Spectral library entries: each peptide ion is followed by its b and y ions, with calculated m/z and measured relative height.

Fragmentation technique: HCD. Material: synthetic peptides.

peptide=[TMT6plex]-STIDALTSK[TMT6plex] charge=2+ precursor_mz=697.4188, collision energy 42
- 317.202 (53) "b1",
- 376.276 (41) "y1",
- 418.250 (55) "b2",
- 463.308 (38) "y2",
- 531.334 (17) "b3",
- 564.355 (37) "y3",
- 646.361 (100) "b4",
- 677.440 (16) "y4",
- 717.398 (41) "b5",
- 748.477 (27) "y5",
- 830.482 (18) "b6",
- 863.504 (14) "y6",
- 931.530 (6) "b7",
- 976.588 (4) "y7",
- 1018.562 (1) "b8",
- 1077.635 (4) "y8"

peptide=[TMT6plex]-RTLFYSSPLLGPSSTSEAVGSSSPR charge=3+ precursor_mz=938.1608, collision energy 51
- 175.119 (100) "y1",
- 193.639 (7) "b1 2+",
- 244.163 (28) "b2 2+",
- 272.172 (79) "y2",
- 300.705 (19) "b3 2+",
- 345.182 (5) "y7 2+",
- 359.204 (26) "y3",
- 374.239 (47) "b4 2+",
- 386.271 (49) "b1",
- 446.236 (16) "y4",
- 455.771 (47) "b5 2+",
- 487.319 (19) "b2",
- 499.287 (51) "b6 2+",
- 533.268 (14) "y5",
- 539.262 (2) "y11 2+",
- 542.803 (28) "b7 2+",
- 590.289 (51) "y6",
- 600.403 (30) "b3",
- 647.871 (7) "b9 2+",
- 689.358 (23) "y7",
- 747.471 (53) "b4",
- 760.395 (49) "y8",
- 889.437 (14) "y9",
- 910.535 (26) "b5",
- 962.523 (16) "b16 2+",
- 976.469 (19) "y10",
- 997.567 (16) "b6",
- 1033.505 (2) "y21 2+",
- 1077.517 (9) "y11",
- 1084.599 (16) "b7",
- 1164.549 (9) "y12",
- 1251.581 (9) "y13",
- 1294.736 (5) "b9",
- 1348.634 (2) "y14",
- 1405.655 (7) "y15"

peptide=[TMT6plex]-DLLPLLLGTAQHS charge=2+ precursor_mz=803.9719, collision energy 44
- 243.109 (35) "y2",
- 345.197 (66) "b1",
- 442.204 (1) "y4",
- 458.281 (74) "b2",
- 571.365 (100) "b3",
- 600.274 (2) "y6",
- 668.418 (16) "b4",
- 781.502 (56) "b5",
- 894.586 (22) "b6",
- 1007.670 (3) "b7",
- 1064.692 (1) "b8"

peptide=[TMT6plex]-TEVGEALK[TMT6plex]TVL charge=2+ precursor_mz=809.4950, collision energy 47
- 231.170 (19) "y2",
- 331.218 (46) "b1",
- 332.218 (6) "y3",
- 460.260 (100) "b2",
- 559.329 (24) "b3",
- 616.350 (25) "b4",
- 643.890 (7) "b8 2+",
- 644.390 (5) "y10 2+",
- 689.476 (13) "y4",
- 694.414 (1) "b9 2+",
- 745.393 (64) "b5",
- 802.560 (4) "y5",
- 816.430 (36) "b6",
- 873.597 (3) "y6",
- 929.514 (13) "b7",
- 1059.661 (2) "y8",
- 1158.729 (1) "y9"

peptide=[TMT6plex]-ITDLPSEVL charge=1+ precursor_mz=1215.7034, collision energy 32
- 343.254 (13) "b1",
- 444.302 (7) "b2",
- 544.298 (5) "y5",
- 559.329 (100) "b3",
- 657.382 (1) "y6",
- 672.413 (50) "b4",
- 769.466 (4) "b5",
- 856.498 (4) "b6",
- 985.540 (16) "b7",
- 1084.609 (10) "b8"

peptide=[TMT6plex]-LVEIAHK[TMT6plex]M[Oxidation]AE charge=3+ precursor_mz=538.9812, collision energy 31
- 148.060 (3) "y1",
- 343.254 (10) "b1",
- 366.133 (17) "y3",
- 430.729 (77) "y5 2+",
- 442.323 (11) "b2",
- 446.776 (56) "b6 2+",
- 522.789 (23) "y7 2+",
- 571.365 (83) "b3",
- 587.310 (3) "y8 2+",
- 625.405 (63) "b7 2+",
- 636.845 (7) "y9 2+",
- 684.449 (57) "b4",
- 723.391 (41) "y4",
- 755.486 (100) "b5",
- 860.450 (19) "y5",
- 892.545 (3) "b6",
- 931.487 (7) "y6"

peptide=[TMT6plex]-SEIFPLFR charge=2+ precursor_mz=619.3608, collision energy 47
- 175.119 (64) "y1",
- 317.202 (20) "b1",
- 322.187 (12) "y2",
- 435.271 (2) "y3",
- 446.245 (100) "b2",
- 532.324 (28) "y4",
- 559.329 (68) "b3",
- 706.397 (35) "b4",
- 792.477 (3) "y6",
- 803.450 (3) "b5",
- 1063.603 (3) "b7"

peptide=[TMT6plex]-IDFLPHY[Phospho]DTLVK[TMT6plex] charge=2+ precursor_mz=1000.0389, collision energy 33
- 343.254 (17) "b1",
- 376.276 (66) "y1",
- 458.281 (57) "b2",
- 475.344 (17) "y2",
- 588.428 (7) "y3",
- 592.799 (3) "y7 2+",
- 605.350 (50) "b3",
- 641.326 (21) "y8 2+",
- 689.476 (26) "y4",
- 697.868 (3) "y9 2+",
- 706.328 (6) "b9 2+",
- 718.434 (100) "b4",
- 771.402 (4) "y10 2+",
- 804.503 (6) "y5",
- 828.915 (8) "y11 2+",
- 952.545 (5) "b6",
- 1047.532 (7) "y6",
- 1184.591 (8) "y7",
- 1281.644 (72) "y8",
- 1310.602 (9) "b8",
- 1394.728 (10) "y9",
- 1524.734 (3) "b10",
- 1541.797 (12) "y10",
- 1623.802 (7) "b11",
- 1656.824 (4) "y11"

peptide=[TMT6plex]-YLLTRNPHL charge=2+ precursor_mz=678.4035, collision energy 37
- 269.161 (66) "y2",
- 366.214 (72) "y3",
- 393.234 (100) "b1",
- 438.779 (72) "b5 2+",
- 495.800 (88) "b6 2+",
- 506.318 (72) "b2",
- 544.327 (27) "b7 2+",
- 612.856 (65) "b8 2+",
- 619.402 (59) "b3",
- 636.358 (10) "y5",
- 720.449 (37) "b4",
- 737.405 (14) "y6",
- 850.489 (39) "y7",
- 876.550 (20) "b5",
- 963.573 (50) "y8",
- 990.593 (17) "b6"

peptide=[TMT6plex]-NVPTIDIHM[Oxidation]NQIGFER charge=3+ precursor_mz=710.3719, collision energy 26
- 175.119 (9) "y1",
- 304.162 (3) "y2",
- 344.213 (3) "b1",
- 443.282 (24) "b2",
- 508.251 (18) "y4",
- 560.322 (29) "b8 2+",
- 574.269 (41) "y9 2+",
- 621.336 (12) "y5",
- 630.811 (100) "y10 2+",
- 633.839 (21) "b9 2+",
- 641.382 (9) "b4",
- 688.325 (6) "y11 2+",
- 690.861 (6) "b10 2+",
- 749.394 (6) "y6",
- 754.466 (6) "b5",
- 754.890 (12) "b11 2+",
- 811.432 (9) "b12 2+",
- 843.917 (6) "y14 2+",
- 863.437 (21) "y7",
- 869.493 (82) "b6",
- 977.998 (3) "b15 2+",
- 982.577 (21) "b7",
- 1010.472 (18) "y8",
- 1147.531 (6) "y9"

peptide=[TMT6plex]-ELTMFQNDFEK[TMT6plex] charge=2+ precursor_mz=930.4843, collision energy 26
- 359.213 (48) "b1",
- 376.276 (61) "y1",
- 472.297 (47) "b2",
- 505.318 (17) "y2",
- 573.345 (42) "b3",
- 652.387 (100) "y3",
- 704.385 (46) "b4",
- 751.382 (3) "y10 2+",
- 767.414 (18) "y4",
- 851.453 (41) "b5",
- 881.457 (30) "y5",
- 979.512 (24) "b6",
- 1009.515 (31) "y6",
- 1156.584 (45) "y7",
- 1208.582 (78) "b8",
- 1287.624 (31) "y8",
- 1355.650 (10) "b9",
- 1388.672 (37) "y9",
- 1484.693 (30) "b10",
- 1501.756 (26) "y10"